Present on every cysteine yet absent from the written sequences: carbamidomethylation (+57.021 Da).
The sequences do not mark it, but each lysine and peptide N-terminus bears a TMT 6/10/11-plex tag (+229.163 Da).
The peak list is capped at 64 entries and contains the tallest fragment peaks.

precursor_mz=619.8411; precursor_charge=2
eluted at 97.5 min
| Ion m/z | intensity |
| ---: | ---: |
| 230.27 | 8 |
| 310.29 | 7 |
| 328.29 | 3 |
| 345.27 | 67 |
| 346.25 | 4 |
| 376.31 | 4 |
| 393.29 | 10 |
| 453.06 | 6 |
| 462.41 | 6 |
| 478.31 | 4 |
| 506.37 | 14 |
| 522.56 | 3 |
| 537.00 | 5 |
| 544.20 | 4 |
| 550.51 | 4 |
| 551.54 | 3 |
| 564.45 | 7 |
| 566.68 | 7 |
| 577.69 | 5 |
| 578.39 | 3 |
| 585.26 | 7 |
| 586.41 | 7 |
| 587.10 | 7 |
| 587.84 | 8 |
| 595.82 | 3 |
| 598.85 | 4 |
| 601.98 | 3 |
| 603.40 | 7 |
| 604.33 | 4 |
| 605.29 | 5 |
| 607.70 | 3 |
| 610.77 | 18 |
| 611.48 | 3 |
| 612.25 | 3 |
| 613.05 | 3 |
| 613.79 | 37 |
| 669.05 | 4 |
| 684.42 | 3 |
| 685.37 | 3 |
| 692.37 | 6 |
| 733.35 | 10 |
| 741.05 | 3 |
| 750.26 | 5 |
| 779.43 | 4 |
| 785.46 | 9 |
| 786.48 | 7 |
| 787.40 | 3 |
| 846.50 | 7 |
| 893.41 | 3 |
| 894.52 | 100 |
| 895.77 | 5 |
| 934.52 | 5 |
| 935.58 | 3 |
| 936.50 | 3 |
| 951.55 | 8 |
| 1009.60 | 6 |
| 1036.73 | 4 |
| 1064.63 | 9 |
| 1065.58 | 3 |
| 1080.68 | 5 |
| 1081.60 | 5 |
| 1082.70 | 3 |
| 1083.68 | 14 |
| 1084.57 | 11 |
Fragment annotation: 894.52 is b5, 345.27 is y3, 610.77 is prec-H2O++, 506.37 is b2, 733.35 is y6, 393.29 is b1, 1064.63 is b7, 951.55 is b6, 846.50 is y7, 692.37 is b3, 934.52 is b6-NH3, 779.43 is b4, 478.31 is a2, 935.58 is b6-NH3 isotope, 328.29 is y3-NH3, 1065.58 is b7 isotope
Putative peptide: YIWSN(+0.98)GIR (secure, 99%)
Chemical formula: C55[13C]4H88N13[15N]O15 | Monoisotopic mass: 1237.6658 Da | Share of listed intensity explained: 50% | Cleavages seen: 7 of 7 | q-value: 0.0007 | Protein: DNA repair protein RAD50 (PAPYR_561, A0ABQ8UTX3) | Precursor neutral mass: 1237.668 Da

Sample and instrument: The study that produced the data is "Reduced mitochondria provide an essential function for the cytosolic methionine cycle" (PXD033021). Sample species: Paratrimastix pyriformis. Digest: trypsin. Fragmentation: CID; instrument: Orbitrap Fusion. MS2 resolution: low (0.5 m/z tolerance).